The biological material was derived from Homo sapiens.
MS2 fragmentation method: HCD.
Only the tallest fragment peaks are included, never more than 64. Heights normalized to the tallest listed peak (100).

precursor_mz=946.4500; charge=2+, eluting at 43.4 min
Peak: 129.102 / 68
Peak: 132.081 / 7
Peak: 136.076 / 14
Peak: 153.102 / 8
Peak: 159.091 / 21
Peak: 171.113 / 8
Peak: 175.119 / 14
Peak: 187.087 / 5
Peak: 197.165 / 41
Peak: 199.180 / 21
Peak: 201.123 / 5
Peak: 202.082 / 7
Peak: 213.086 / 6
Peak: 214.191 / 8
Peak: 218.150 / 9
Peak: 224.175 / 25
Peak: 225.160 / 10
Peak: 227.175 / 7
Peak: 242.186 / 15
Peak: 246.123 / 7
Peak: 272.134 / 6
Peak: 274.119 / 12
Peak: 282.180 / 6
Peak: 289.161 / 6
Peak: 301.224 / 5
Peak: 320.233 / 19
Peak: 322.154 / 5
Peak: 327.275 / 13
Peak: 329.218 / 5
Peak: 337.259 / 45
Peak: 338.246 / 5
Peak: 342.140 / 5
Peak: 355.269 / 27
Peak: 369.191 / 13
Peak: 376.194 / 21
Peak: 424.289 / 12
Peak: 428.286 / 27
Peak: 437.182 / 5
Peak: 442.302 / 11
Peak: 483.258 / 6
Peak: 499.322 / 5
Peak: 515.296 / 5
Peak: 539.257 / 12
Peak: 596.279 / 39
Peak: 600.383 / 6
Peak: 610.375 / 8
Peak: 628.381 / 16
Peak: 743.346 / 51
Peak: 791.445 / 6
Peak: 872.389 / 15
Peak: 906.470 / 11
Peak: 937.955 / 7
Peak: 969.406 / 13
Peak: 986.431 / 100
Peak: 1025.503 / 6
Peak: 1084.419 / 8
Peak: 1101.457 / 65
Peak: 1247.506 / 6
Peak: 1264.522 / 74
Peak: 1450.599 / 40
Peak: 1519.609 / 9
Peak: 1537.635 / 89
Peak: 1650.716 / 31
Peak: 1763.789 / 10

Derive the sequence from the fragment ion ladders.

Taking the precursor at m/z 946.4500 with its charge of 2+, we get a neutral mass of 1890.885 Da.

y-ion ladder, read starting at the C-terminus, from H2O plus a proton (19.018):
y1 175.119: +156.101 = R
y2 289.161: +114.042 = N
y3 376.194: +87.033 = S
y4 539.257: +163.063 = Y
y5 596.279: +57.022 = G
y6 743.346: +147.067 = F
y7 872.389: +129.043 = E
y8 986.431: +114.042 = N
y9 1101.457: +115.026 = D
y10 1264.522: +163.065 = Y
y11 1450.599: +186.077 = W
y12 1537.635: +87.036 = S
y13 1650.716: +113.081 = L/I
y14 1763.789: +113.073 = L/I
Between the last y ion and the whole peptide (MH+): 128.10 = K

With a proton (1.007) as the starting point, the b ladder from the N-terminus reads:
b2 242.186: +241.179 = a mass that would fit K + L/I
b3 355.269: +113.083 = L/I
b4 442.302: +87.033 = S
b5 628.381: +186.079 = W
b6 791.445: +163.064 = Y
b7 906.470: +115.025 = D

Matched peptide: KLISWYDNEFGYSNR. Calculated mass: 1890.890 Da. These steps cannot tell L from I.

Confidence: 99%
What each peak is:
175.119,y1
289.161,y2
376.194,y3
539.257,y4
596.279,y5
743.346,y6
872.389,y7
986.431,y8
1101.457,y9
1264.522,y10
1450.599,y11
1537.635,y12
1650.716,y13
1763.789,y14
242.186,b2
355.269,b3
442.302,b4
628.381,b5
791.445,b6
906.470,b7
272.134,y2-NH3
969.406,y8-NH3
1519.609,y12-H2O
224.175,b2-H2O
225.160,b2-NH3
337.259,b3-H2O
338.246,b3-NH3
424.289,b4-H2O
610.375,b5-H2O
214.191,a2
327.275,a3
600.383,a5
199.180,internal LI-CO
201.123,internal IS
202.082,internal SN
227.175,internal LI
246.123,internal SW-CO
274.119,internal SW
437.182,internal SWY
136.076,Imm-Y
159.091,Imm-W